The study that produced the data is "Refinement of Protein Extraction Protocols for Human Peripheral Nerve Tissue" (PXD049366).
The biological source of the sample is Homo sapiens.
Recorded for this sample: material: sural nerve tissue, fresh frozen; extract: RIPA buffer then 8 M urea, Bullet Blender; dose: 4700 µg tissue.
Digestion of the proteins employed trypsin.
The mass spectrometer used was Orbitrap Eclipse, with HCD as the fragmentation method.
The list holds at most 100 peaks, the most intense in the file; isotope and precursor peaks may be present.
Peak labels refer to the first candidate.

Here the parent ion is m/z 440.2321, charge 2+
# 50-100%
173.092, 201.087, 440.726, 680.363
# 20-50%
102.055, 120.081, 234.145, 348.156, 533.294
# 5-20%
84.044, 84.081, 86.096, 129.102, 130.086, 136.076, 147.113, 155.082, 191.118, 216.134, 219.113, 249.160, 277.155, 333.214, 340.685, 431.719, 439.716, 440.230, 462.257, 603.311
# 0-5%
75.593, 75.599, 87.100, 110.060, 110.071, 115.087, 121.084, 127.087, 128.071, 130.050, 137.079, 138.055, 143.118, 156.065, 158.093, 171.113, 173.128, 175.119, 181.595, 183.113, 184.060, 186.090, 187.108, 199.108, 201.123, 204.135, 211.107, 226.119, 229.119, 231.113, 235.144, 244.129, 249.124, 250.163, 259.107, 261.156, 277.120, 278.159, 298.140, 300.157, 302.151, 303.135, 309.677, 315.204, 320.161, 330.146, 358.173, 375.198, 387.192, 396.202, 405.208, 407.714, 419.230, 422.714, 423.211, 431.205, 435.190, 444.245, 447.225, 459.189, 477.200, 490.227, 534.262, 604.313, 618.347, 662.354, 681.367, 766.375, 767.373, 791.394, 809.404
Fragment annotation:
147.113 → y1+
261.156 → y2+
375.198 → y3+
490.227 → y4+
603.311 → y5+
766.375 → y6+
277.155 → b2+
129.102 → y1-H2O+
130.086 → y1-NH3+
244.129 → y2-NH3+
358.173 → y3-NH3+
249.160 → a2+
431.719 → prec-NH3++
440.230 → prec++
84.081 → K-NH3 immonium
86.096 → L/I immonium
136.076 → Y immonium
87.100 → L/I immonium 13C
137.079 → Y immonium 13C
250.163 → a2+ 13C
278.159 → b2+ 13C
604.313 → y5+ 13C
767.373 → y6+ 13C
Possible peptides:
1) LYLDNNK, 0.90
Modified residues: none
Calculated mass: 878.4498 Da
Precursor error: -0.2 ppm
Cleavages seen: 6 of 6
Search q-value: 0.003
From protein: Lumican (LUM, P51884)
Protein's organism: Homo sapiens
Observed mass: 878.450 Da
Peptide ends: one end was not made by the enzyme